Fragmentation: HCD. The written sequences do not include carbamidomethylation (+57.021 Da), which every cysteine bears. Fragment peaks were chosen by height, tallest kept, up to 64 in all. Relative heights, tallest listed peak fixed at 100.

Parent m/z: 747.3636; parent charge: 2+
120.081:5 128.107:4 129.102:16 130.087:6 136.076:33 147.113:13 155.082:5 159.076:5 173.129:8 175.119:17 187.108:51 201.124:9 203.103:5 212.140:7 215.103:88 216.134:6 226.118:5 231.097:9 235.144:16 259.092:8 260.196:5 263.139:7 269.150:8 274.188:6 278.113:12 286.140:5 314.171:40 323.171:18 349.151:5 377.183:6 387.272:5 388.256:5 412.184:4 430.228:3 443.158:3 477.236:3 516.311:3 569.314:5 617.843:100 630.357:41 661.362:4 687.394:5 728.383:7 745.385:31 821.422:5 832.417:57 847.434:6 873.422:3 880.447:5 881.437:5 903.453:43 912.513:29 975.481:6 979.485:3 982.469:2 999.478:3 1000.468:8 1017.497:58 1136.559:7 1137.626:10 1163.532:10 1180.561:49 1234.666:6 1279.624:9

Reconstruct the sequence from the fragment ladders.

The precursor m/z of 747.3636 at charge 2+ translates to a neutral mass of 1492.713 Da.

Here is the y series, read from the C-terminus and starting from water plus a proton (19.018):
y1 175.119: +156.101 = R
y2 274.188: +99.069 = V
y3 387.272: +113.084 = L/I
y4 516.311: +129.039 = E
y5 630.357: +114.046 = N
y6 745.385: +115.028 = perhaps D
y7 832.417: +87.032 = S
y8 903.453: +71.036 = A
y9 1017.497: +114.044 = N
y10 1180.561: +163.064 = Y
y11 1279.624: +99.063 = V
What is left from the last y ion to MH+: 214.10 = possibly D + V (order not shown)

Beginning at a proton (1.007), read the b ions from the N-terminus:
b2 215.103: +214.096 = possibly D + V (order not shown)
b3 314.171: +99.068 = V
b4 477.236: +163.065 = Y

Combined: (214.096 Da)VYNAS(115.028 Da)NELVR. These steps give only the mass of each gap. Read L as L or I.

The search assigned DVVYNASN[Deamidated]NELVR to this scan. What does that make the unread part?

214.096 = DV (calculated 214.095)
115.028 = N[Deamidated] (calculated 115.027)
Total: 1492.716 Da calculated, 1492.713 Da from the precursor.

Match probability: 98%
Fragment ions: 136.076 immonium Y, 159.076 int(AS), 175.119 y1, 187.108 a2, 215.103 b2, 235.144 int(VY-CO), 263.139 int(VY), 274.188 y2, 278.113 int(YN), 314.171 b3, 349.151 int(YNA), 377.183 int(VYN), 387.272 y3, 477.236 b4, 516.311 y4, 630.357 y5, 745.385 y6, 832.417 y7, 903.453 y8, 999.478 y9-H2O, 1000.468 y9-NH3, 1017.497 y9, 1163.532 y10-NH3, 1180.561 y10, 1279.624 y11